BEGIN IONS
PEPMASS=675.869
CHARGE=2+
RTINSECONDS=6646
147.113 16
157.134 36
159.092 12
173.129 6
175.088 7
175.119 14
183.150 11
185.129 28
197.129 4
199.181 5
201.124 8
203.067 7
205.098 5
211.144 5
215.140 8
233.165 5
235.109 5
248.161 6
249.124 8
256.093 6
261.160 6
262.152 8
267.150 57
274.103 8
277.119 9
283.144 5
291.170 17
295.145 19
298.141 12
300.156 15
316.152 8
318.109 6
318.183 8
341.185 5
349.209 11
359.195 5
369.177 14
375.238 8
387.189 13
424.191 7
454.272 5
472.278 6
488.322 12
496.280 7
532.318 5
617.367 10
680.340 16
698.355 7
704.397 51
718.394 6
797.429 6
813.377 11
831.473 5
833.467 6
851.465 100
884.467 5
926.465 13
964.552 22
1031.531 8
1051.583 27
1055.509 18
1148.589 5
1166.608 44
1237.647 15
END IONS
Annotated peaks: y1 +R at 175.12; y2 +S at 262.15; y3 +L at 375.24; y4 +I at 488.32; y5 +E at 617.37; y6 +S at 704.40; y7 +F at 851.47; y8 +L at 964.55; y9 +S at 1051.58; y10 +D at 1166.61; y11 +A at 1237.65; b2 +LA at 185.13; b3 +D at 300.16; b4 +S at 387.19; y10-H2O at 1148.59; b4-H2O at 369.18; a2 at 157.13; a4 at 359.20; internal-SL-CO at 173.13; internal-SL at 201.12; internal-DS at 203.07; internal-LF-CO at 233.17; internal-FS at 235.11; internal-ADS-H2O at 256.09; internal-LF at 261.16; internal-ADS at 274.10; internal-DSL-H2O at 298.14; internal-DSL at 316.15
Best match: LADSLFSEILSR (0.99)
PTMs: none; Elemental formula: C60H99N15O20; Calculated mass: 1349.7191 Da; Bonds covered: 11 of 11; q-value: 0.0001; Neutral mass: 1349.723 Da; Stretches of unproven order: none

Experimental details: Source organism: Bombyx mori. Conditions of this sample: material: whole animal; time: pupa, day 3 post-pupation; stage: pupa. The protease here was trypsin. Note that the data were acquired on Orbitrap Exploris 480 with HCD fragmentation.